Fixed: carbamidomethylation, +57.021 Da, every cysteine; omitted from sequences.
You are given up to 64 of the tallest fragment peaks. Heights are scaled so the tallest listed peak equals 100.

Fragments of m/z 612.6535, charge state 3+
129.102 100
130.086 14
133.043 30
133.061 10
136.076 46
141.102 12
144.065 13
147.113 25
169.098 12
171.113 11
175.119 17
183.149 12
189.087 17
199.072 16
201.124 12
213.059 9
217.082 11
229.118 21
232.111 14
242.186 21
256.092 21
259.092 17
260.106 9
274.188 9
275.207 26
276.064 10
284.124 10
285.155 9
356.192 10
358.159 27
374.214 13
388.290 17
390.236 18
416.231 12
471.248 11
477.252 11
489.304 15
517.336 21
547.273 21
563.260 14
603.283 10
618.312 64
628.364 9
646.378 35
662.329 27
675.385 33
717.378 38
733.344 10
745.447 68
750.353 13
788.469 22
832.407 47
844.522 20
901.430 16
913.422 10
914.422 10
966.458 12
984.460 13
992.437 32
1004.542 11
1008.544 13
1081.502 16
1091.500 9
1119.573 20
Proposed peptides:
* KGVMMAVDCVVEELKK, 0.99
Monoisotopic mass: 1834.9355 Da | Error: +1.7 ppm | Bond coverage: 12 of 15 | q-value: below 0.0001 | Protein match: Heat shock protein 60 (DPMN_062056, A0A9D4HIY9) | Residues: 147-162 | Measured neutral mass: 1834.939 Da | Order taken from the database: K1-M4
Peak identities: 129.102 is y(1)-H2O, 130.086 is y(1)-NH3, 133.043 is immonium C(cam), 147.113 is y(1), 169.098 is b(2)-NH3, 275.207 is y(2), 358.159 is int VEE, 388.290 is y(3), 416.231 is b(4), 471.248 is int VEEL, 517.336 is y(4), 547.273 is b(5), 618.312 is b(6), 628.364 is y(5)-H2O, 646.378 is y(5), 717.378 is b(7), 745.447 is y(6), 832.407 is b(8), 844.522 is y(7), 992.437 is b(9), 1004.542 is y(8), 1091.500 is b(10), 1119.573 is y(9)

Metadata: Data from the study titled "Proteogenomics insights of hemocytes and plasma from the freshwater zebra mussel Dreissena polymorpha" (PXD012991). organism=Dreissena polymorpha. The digestion used trypsin. Instrument = Q Exactive.